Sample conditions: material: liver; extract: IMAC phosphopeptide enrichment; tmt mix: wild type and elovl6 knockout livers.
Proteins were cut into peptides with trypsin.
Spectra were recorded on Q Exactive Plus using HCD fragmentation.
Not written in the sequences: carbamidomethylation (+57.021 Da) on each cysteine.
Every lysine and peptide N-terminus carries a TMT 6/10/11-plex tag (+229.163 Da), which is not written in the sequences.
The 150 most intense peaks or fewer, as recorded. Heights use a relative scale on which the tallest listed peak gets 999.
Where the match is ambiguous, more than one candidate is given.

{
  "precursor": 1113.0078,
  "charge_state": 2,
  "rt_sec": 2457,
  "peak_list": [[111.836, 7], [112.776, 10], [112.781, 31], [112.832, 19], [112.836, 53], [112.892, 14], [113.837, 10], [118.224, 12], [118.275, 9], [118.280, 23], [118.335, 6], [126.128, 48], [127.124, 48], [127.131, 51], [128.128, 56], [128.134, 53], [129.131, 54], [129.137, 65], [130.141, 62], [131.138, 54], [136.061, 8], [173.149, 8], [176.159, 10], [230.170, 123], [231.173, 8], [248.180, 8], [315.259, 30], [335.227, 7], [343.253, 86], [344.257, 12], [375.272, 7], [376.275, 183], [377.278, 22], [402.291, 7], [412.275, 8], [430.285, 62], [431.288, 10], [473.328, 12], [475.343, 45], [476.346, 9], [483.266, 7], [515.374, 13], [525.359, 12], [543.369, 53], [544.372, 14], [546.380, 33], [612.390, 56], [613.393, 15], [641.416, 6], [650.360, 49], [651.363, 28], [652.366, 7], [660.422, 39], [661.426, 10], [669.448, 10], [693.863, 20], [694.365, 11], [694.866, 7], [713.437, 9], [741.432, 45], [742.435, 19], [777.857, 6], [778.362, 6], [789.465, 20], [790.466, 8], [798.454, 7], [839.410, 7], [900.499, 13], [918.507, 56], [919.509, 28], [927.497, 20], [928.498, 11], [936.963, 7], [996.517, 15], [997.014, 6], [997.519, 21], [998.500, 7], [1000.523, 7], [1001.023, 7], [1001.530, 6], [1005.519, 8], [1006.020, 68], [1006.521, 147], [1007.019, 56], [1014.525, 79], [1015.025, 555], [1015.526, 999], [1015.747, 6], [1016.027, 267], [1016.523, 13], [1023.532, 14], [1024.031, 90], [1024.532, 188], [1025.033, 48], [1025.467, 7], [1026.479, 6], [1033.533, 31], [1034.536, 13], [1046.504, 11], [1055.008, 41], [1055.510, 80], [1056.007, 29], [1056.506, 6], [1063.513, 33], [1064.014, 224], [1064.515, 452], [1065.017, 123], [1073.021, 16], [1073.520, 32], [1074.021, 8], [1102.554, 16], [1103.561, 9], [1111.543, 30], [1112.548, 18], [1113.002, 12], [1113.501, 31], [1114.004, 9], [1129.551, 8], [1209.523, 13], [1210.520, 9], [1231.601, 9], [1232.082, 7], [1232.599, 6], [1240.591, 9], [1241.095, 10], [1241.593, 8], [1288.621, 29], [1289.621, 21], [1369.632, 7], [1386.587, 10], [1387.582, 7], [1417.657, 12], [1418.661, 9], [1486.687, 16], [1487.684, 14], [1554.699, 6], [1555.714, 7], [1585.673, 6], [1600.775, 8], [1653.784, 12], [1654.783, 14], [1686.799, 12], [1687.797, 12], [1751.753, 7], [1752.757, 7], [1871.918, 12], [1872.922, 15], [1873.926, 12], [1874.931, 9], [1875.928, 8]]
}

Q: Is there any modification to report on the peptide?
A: Yes. Modification entry: phosphorylation on S4 and phosphorylation on S8.

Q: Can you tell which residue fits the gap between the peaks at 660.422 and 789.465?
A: Observed 129.043, residue mass 129.043, matched to glutamate (E).

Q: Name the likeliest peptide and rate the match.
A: LSLS(+79.97)EGES(+79.97)DEENAVK 0.99

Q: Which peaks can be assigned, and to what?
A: 1015.526: y7-18 | 1064.515: precursor-98^2+ 13C | 1064.014: precursor-98^2+ | 376.275: y1 | 1065.017: precursor-98^2+ 13C2 | 230.170: whole tag | 343.253: b1 | 129.137: reporter | 430.285: b2 | 130.141: reporter | 612.390: b4-98 | 918.507: y6 | 128.128: reporter | 131.138: reporter | 129.131: reporter | 128.134: reporter | 543.369: b3 | 127.131: reporter | 126.128: reporter | 127.124: reporter | 741.432: b5-98 | 475.343: y2 | 660.422: y4 | 546.380: y3 | 1113.501: precursor^2+ 13C | 1033.533: y7 | 315.259: a1 | 1288.621: y10-98 | 919.509: y6 13C | 377.278: y1 13C | 1289.621: y10-98 13C | 927.497: b7-98 | 789.465: y5 | 742.435: b5-98 13C | 1102.554: y8-98 | 613.393: b4-98 13C | 544.372: b3 13C | 900.499: y6-18 | 515.374: a3 | 1034.536: y7 13C | 1016.523: y7-18 13C | 1209.523: b9-98 | 1113.002: precursor^2+ | 344.257: b1 13C | 525.359: b3-18 | 1417.657: y11-98 | 928.498: b7-98 13C | 661.426: y4 13C | 431.288: b2 13C | 1386.587: y10 | 476.346: y2 13C | 1114.004: precursor^2+ 13C2 | 1231.601: y9-98 | 1210.520: b9-98 13C | 1418.661: y11-98 13C | 1103.561: y8-98 13C | 231.173: whole tag 13C | 790.466: y5 13C | 412.275: b2-18 | 1752.757: b14-98 13C | 839.410: b5 | 798.454: b6-98 | 1025.467: b7 | 402.291: a2 | 1387.582: y10 13C | 1751.753: b14-98 | 1232.599: y9-98 13C | 1026.479: b7 13C